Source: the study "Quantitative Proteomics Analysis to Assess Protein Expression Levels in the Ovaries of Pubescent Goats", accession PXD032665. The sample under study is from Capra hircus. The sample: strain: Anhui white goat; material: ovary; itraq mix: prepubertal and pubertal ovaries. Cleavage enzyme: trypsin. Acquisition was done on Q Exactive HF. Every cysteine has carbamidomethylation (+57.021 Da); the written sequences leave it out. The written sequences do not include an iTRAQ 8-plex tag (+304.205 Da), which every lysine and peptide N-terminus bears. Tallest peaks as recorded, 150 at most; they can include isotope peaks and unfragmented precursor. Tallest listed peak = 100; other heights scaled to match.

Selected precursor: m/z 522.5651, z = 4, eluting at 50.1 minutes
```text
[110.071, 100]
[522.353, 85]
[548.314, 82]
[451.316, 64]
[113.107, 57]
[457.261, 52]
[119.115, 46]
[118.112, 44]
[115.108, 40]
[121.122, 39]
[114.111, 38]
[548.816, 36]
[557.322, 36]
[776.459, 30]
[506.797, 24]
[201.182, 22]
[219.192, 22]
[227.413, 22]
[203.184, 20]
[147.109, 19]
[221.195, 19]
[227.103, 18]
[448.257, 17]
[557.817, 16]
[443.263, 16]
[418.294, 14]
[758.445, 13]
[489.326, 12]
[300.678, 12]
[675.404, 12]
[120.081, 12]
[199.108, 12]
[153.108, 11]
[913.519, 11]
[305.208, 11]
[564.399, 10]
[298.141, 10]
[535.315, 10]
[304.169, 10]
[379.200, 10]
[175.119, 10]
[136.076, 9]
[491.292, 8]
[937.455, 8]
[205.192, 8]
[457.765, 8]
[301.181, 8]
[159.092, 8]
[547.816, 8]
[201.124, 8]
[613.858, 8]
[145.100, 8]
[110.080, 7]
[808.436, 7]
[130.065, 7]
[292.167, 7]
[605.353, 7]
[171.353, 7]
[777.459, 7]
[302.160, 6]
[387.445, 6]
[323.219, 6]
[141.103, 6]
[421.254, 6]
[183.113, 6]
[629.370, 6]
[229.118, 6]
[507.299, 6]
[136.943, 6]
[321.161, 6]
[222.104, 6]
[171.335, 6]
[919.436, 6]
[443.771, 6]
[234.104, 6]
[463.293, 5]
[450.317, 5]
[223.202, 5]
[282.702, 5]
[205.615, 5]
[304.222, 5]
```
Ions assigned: 451.316 (y1) | 564.399 (y2) | 282.702 (y2^2+) | 418.294 (b1) | 489.326 (b2) | 675.404 (b3) | 776.459 (b4) | 913.519 (b5) | 457.261 (b5^2+) | 506.797 (b6^2+) | 557.322 (b7^2+) | 613.858 (b8^2+) | 758.445 (b4-H2O) | 448.257 (b5-H2O^2+) | 548.314 (b7-H2O^2+) | 183.113 (int VT-H2O) | 199.108 (int PE-CO) | 201.124 (int VT) | 227.103 (int PE) | 110.071 (imm(H)) | 159.092 (imm(W)) | 305.208 (cleaved tag) | 113.107 (reporter) | 114.111 (reporter) | 115.108 (reporter) | 118.112 (reporter) | 119.115 (reporter) | 121.122 (reporter) | 457.765 (b5^2+ 13C) | 507.299 (b6^2+ 13C) | 548.816 (b7-H2O^2+ 13C) | 777.459 (b4 13C)
Putative peptide: IAWTHVTIPEALK
ID confidence: 0.99
Molecular formula: C84[13C]14H159N23[15N]2O24
Monoisotopic mass: 2086.2400 Da
Matched intensity: 62%
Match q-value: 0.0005
Observed mass: 2086.231 Da
Order not shown by the fragments: P9-A11